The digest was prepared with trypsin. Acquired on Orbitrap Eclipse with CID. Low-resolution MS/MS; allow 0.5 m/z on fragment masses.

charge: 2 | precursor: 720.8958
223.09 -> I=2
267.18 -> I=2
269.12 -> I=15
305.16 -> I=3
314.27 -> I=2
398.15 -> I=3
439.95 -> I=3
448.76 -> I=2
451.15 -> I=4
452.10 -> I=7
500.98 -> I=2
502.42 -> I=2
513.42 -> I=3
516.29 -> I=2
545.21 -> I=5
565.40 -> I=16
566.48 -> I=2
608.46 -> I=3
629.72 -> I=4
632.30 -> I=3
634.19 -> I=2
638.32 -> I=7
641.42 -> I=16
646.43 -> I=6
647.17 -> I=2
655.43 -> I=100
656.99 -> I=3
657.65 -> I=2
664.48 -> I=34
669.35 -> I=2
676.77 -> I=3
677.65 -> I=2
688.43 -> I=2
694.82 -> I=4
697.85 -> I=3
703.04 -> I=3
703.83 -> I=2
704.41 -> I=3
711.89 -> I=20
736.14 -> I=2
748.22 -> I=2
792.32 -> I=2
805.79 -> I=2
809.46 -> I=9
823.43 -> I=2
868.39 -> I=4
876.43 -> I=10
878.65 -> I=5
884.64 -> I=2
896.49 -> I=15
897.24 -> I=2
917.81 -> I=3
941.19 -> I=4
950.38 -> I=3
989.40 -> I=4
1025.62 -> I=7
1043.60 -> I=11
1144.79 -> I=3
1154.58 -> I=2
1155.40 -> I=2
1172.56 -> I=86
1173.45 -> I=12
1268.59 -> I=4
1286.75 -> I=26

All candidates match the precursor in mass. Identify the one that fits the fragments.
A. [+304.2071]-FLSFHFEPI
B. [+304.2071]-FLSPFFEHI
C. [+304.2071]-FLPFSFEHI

C, which is [+304.2071]-FLPFSFEHI.

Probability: 0.99
Matched peaks: y2 (269.12), y3 (398.15), y4 (545.21), b2 (565.40), b2 iso1 (566.48), y5 (632.30), b8^2 (655.43), p-H2O^2 (711.89), b4 (809.46), y7 (876.43), b5 (896.49), y8 (989.40), b6-H2O (1025.62), b6 (1043.60), b7-H2O (1154.58), b7 (1172.56), b7 iso1 (1173.45)